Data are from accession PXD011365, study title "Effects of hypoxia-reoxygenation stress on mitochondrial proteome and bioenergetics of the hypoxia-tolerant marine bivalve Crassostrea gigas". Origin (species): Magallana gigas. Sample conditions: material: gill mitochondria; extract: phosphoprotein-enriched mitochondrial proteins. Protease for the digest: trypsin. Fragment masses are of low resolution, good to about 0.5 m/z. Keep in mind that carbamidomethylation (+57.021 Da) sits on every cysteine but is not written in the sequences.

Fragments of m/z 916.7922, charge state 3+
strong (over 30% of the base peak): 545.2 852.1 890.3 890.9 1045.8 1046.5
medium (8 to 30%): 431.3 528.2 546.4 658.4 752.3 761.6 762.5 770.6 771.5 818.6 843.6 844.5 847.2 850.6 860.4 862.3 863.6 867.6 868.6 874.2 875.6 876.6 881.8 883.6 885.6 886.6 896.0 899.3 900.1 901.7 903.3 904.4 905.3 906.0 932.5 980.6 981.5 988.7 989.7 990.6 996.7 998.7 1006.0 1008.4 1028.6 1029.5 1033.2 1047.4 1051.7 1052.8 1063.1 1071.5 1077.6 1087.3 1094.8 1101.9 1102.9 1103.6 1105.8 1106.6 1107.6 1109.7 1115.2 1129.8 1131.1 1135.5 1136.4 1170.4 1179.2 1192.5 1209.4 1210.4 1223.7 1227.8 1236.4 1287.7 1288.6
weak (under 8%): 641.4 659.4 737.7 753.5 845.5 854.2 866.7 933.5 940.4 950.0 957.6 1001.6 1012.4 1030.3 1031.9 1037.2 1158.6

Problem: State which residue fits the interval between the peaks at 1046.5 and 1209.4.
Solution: Peak-to-peak difference 162.9; matches tyrosine (Y), residue mass 163.1.

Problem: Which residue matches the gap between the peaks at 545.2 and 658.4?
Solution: A difference of 113.2 is observed; it matches leucine or isoleucine (L/I), residue mass 113.1.

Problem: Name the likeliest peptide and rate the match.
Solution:
- NYNGASYYIYPTTELLNLLNQQR, 0.99

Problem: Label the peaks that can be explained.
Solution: 431.3 y3, 545.2 y4, 658.4 y5, 885.6 y7, 998.7 y8, 770.6 y13^2, 852.1 y14^2, 1115.2 y18^2, 1179.2 y20^2, 1236.4 y21^2, 1046.5 b9, 1209.4 b10, 932.5 b16^2, 1045.8 b18^2, 1287.7 b22^2, 641.4 y5-NH3, 752.3 b7-H2O, 1029.5 b9-NH3, 1037.2 b18-H2O^2, 980.6 y8-H2O or b17-H2O^2, 1223.7 b21^2 or y10-NH3, 546.4 y4 M+1, 659.4 y5 M+1, 1030.3 b9-NH3 M+1, 1047.4 b9 M+1, 1210.4 b10 M+1

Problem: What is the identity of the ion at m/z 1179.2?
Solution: That peak, m/z 1179.2, is y20^2: the last 20 residues (GASYYIYPTTELLNLLNQQR), charge 2+.